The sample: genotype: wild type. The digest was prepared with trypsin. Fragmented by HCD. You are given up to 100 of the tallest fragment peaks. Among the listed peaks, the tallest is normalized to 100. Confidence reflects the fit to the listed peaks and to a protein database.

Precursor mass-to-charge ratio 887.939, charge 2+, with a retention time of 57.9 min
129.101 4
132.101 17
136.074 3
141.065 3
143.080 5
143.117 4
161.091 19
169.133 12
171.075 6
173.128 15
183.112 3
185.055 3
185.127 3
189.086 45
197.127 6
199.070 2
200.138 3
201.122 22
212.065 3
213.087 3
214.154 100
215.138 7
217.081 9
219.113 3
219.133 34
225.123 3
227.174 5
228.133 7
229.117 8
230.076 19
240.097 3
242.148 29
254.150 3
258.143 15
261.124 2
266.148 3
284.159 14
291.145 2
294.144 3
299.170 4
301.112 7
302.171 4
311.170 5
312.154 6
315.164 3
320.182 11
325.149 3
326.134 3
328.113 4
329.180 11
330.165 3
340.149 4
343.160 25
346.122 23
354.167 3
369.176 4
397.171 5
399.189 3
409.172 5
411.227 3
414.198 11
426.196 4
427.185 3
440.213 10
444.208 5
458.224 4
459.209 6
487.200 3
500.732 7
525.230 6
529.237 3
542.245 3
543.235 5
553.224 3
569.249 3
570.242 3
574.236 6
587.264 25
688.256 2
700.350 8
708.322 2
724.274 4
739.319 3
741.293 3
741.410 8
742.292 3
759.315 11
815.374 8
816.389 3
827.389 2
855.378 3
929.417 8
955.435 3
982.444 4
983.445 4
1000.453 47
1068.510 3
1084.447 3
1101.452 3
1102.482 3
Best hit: [Carbamidomethyl]-AISEELDNALNDITSL
Chance of being right: 75%
Peak assignments: 132.10 y1; 219.13 y2; 320.18 y3; 242.15 b2; 329.18 b3; 458.22 b4; 587.26 b5; 700.35 b6; 815.37 b7; 929.42 b8; 1000.45 b9; 201.12 y2-H2O; 302.17 y3-H2O; 311.17 b3-H2O; 440.21 b4-H2O; 569.25 b5-H2O; 982.44 b9-H2O; 214.15 a2; 161.09 TS-CO internal; 171.08 TS-H2O internal; 185.13 AL internal; 189.09 TS internal; 197.13 IT-H2O internal; 199.07 SE-H2O internal; 200.14 LN-CO internal; 215.14 IT internal; 217.08 SE internal; 228.13 LN internal; 229.12 LD internal; 230.08 DN internal; 299.17 NAL internal; 301.11 DNA internal; 312.15 ISE-H2O internal; 328.11 SEE-H2O internal; 330.17 ISE internal; 343.16 LDN internal; 346.12 SEE internal; 414.20 LDNA internal; 444.21 NDIT internal; 459.21 ISEE internal; 487.20 EELD internal; 983.45 b9-H2O+i